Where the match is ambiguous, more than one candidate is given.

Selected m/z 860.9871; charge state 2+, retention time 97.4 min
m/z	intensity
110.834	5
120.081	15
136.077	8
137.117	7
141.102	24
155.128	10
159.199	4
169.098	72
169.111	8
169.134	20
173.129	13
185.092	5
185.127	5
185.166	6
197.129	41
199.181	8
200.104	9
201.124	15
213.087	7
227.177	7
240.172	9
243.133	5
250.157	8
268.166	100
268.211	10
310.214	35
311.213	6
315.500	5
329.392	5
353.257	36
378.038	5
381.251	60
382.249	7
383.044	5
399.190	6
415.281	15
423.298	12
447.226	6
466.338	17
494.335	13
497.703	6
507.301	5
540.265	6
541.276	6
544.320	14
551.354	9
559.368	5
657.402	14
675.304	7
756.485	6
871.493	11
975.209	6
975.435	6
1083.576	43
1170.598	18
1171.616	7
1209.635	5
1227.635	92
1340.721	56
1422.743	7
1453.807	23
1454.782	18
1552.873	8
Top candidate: APVILGSPDDVLEFLK[Label:13C(6)15N(2)] (confidence 99%)
Modified residues: a heavy SILAC label on K16
Elemental formula: C74[13C]6H129N15[15N]2O24
Calculated monoisotopic mass: 1719.9538 Da
Share of listed intensity explained: 80%
Bond coverage: 13 of 15
From protein: Fructose-1,6-bisphosphatase 1 (FBP1, P09467)
Taxon: Homo sapiens
Annotated peaks:
m/z 155.128: y1 +K[Label:13C(6)15N(2)]
m/z 268.211: y2 +L
m/z 415.281: y3 +F
m/z 544.320: y4 +E
m/z 657.402: y5 +L
m/z 756.485: y6 +V
m/z 871.493: y7 +D
m/z 1083.576: y9 +PD
m/z 1227.635: y11 +GS
m/z 1340.721: y12 +L
m/z 1453.807: y13 +I
m/z 1552.873: y14 +V
m/z 169.098: b2 +AP
m/z 268.166: b3 +V
m/z 381.251: b4 +I
m/z 494.335: b5 +L
m/z 551.354: b6 +G
m/z 137.117: y1-H2O
m/z 1209.635: y11-H2O
m/z 250.157: b3-H2O
m/z 141.102: a2
m/z 240.172: a3
m/z 353.257: a4
m/z 466.338: a5
m/z 169.134: int. PV-CO
m/z 185.092: int. SP
m/z 197.129: int. PV
m/z 199.181: int. IL-CO
m/z 213.087: int. PD
m/z 227.177: int. IL
m/z 243.133: int. LE
m/z 310.214: int. PVI
m/z 423.298: int. PVIL
m/z 540.265: int. PDDVL
m/z 120.081: imm. F

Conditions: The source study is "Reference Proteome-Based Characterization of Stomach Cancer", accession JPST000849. The biological source of the sample is Homo sapiens. Sample conditions: strain: SNU-16; material: cells; health: stomach cancer; fraction: fraction 6. The digesting enzyme was trypsin. Mass spectrometer: Q Exactive. Fragmentation method: HCD.